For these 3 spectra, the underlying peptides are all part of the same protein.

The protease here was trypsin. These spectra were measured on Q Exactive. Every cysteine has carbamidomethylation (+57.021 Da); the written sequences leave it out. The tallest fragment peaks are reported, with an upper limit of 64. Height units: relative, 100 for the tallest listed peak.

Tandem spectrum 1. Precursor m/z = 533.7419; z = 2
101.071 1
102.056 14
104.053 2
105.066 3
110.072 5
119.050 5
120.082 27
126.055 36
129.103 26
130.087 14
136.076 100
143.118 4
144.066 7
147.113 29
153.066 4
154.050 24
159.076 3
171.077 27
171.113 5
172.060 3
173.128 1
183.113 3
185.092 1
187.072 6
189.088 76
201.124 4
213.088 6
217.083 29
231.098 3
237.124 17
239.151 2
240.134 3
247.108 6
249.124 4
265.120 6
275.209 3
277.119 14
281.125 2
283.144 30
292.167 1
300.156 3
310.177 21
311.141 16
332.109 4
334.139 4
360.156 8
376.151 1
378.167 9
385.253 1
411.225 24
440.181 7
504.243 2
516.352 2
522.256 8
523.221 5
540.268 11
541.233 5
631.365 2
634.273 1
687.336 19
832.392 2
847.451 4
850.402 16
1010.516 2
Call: SEYFETYK
Est. probability: 99%
Lower-ranked matches: none in contention
Fragment assignments:
| m/z | ion |
|---|---|
| 102.056 | immonium E |
| 120.082 | immonium F |
| 129.103 | y1-H2O |
| 130.087 | y1-NH3 |
| 136.076 | immonium Y |
| 147.113 | y1 |
| 189.088 | a2 |
| 213.088 | ET-H2O internal |
| 217.083 | b2 |
| 231.098 | ET internal |
| 237.124 | TY-CO internal |
| 247.108 | TY-H2O internal |
| 249.124 | FE-CO internal |
| 265.120 | TY internal |
| 277.119 | FE internal |
| 283.144 | YF-CO internal |
| 292.167 | y2-H2O |
| 310.177 | y2 |
| 311.141 | YF internal |
| 360.156 | FET-H2O internal |
| 378.167 | FET internal |
| 411.225 | y3 |
| 440.181 | EYF internal |
| 522.256 | y4-H2O |
| 540.268 | y4 |
| 541.233 | YFET internal |
| 687.336 | y5 |
| 832.392 | y6-H2O |
| 850.402 | y6 |

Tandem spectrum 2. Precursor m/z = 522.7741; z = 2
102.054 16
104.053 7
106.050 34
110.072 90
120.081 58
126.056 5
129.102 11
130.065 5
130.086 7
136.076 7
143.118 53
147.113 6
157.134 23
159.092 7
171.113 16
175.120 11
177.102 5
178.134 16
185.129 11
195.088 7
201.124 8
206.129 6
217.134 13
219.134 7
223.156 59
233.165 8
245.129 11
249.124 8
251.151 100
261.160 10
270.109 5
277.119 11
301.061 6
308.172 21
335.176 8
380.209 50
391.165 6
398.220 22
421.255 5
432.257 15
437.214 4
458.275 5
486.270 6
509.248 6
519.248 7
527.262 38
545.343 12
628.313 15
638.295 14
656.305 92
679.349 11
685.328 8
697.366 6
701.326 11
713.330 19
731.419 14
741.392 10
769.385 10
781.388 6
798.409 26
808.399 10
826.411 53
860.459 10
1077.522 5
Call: HLFEELGIS
Est. probability: 99%
Lower-ranked matches: none in contention
Fragment assignments:
| m/z | ion |
|---|---|
| 106.050 | y1 |
| 110.072 | immonium H |
| 120.081 | immonium F |
| 143.118 | LG-CO internal |
| 171.113 | LG internal |
| 201.124 | y2-H2O |
| 219.134 | y2 |
| 223.156 | a2 |
| 233.165 | LF-CO internal |
| 249.124 | FE-CO internal |
| 251.151 | b2 |
| 261.160 | LF internal |
| 277.119 | FE internal |
| 380.209 | b3-H2O |
| 398.220 | b3 |
| 509.248 | b4-H2O |
| 519.248 | LFEE internal |
| 527.262 | b4 |
| 628.313 | a5 |
| 638.295 | b5-H2O |
| 656.305 | b5 |
| 741.392 | a6 |
| 769.385 | b6 |
| 808.399 | b7-H2O |
| 826.411 | b7 |

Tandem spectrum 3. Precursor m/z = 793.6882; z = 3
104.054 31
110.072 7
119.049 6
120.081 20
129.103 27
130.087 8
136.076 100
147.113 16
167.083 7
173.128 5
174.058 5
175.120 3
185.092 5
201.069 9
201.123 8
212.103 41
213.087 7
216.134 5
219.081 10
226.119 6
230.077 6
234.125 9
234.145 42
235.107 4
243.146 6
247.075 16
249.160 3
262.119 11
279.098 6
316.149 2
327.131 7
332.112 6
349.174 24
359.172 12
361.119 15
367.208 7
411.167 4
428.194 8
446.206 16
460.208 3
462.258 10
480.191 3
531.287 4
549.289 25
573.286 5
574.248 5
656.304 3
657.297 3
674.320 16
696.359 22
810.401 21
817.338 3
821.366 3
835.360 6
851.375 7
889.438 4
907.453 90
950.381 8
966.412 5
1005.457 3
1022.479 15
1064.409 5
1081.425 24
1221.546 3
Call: MDNFNKTDDLYDPNFSIDSK
Est. probability: 99%
Lower-ranked matches: none in contention
Fragment assignments:
| m/z | ion |
|---|---|
| 104.054 | immonium M |
| 120.081 | immonium F |
| 129.103 | y1-H2O |
| 130.087 | y1-NH3 |
| 136.076 | immonium Y |
| 147.113 | y1 |
| 173.128 | SI-CO internal |
| 185.092 | DP-CO internal |
| 201.123 | SI internal |
| 212.103 | PN internal |
| 213.087 | DP internal |
| 216.134 | y2-H2O |
| 219.081 | a2 |
| 230.077 | DN internal |
| 234.125 | NF-CO internal |
| 234.145 | y2 |
| 235.107 | FS internal |
| 243.146 | NK internal |
| 247.075 | b2 |
| 262.119 | NF internal |
| 279.098 | YD internal |
| 316.149 | SID internal |
| 327.131 | DPN internal |
| 332.112 | TDD internal |
| 349.174 | y3 |
| 359.172 | PNF internal |
| 361.119 | b3 |
| 446.206 | PNFS internal |
| 460.208 | KTDD internal |
| 462.258 | y4 |
| 549.289 | y5 |
| 674.320 | PNFSID internal |
| 696.359 | y6 |
| 810.401 | y7 |
| 851.375 | b7 |
| 889.438 | y8-H2O |
| 907.453 | y8 |
| 1005.457 | y9-NH3 |
| 1022.479 | y9 |
| 1064.409 | b9-NH3 |
| 1081.425 | b9 |

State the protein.
Uncharacterized protein (HMPREF9195_01592, A0AA87TG80, Treponema medium).

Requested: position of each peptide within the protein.
MDNFNKTDDLYDPNFSIDSK (1-20), SEYFETYK (734-741), HLFEELGIS (742-750).

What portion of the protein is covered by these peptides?
Of the 750 residues in the protein, the peptides cover 37, or 5%.